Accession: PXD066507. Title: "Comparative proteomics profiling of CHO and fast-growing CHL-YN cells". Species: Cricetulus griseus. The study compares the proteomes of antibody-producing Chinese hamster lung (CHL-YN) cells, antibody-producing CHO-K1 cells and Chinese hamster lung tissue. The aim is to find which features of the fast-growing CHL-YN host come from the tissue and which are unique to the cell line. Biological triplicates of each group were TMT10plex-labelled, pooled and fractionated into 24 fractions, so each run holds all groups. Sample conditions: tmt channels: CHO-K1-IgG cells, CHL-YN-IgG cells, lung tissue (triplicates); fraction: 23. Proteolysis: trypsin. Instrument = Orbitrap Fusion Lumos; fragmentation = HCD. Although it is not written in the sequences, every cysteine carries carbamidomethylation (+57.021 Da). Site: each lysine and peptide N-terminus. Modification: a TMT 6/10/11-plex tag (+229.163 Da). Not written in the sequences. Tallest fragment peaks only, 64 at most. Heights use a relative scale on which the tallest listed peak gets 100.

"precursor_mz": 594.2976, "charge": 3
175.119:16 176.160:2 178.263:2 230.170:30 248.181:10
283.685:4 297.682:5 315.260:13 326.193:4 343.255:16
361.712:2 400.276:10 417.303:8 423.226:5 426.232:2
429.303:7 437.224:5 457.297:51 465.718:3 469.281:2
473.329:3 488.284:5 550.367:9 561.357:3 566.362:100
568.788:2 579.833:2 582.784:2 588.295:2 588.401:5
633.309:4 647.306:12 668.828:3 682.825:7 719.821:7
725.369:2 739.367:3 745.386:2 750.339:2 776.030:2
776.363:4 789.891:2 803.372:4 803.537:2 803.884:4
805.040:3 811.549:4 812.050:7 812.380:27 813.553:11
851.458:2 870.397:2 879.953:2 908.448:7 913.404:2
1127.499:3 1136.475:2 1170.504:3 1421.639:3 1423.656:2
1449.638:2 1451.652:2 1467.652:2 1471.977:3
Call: IGGHGAEYGAEALER with a sodium ion in place of a proton (+21.982 Da) (unlocalised) - probable, 90%
Observed mass: 1779.871 Da
Peaks accounted for:
b3+ 457.297
cleaved tag 230.170
y1+ 175.119
b1+ 343.255
a1+ 315.260
b11++ 647.306
b2+ 400.276
y14++ 719.821
b12++ 682.825
a3+ 429.303
y8+ 908.448
y4+ 488.284
b7++ 437.224
b4++ 297.682
b5++ 326.193
b14++ 803.884
b13++ 739.367
y11-NH3+ 1170.504
y7+ 745.386
precursor-H2O+++ 588.295
b6++ 361.712
b10++ 582.784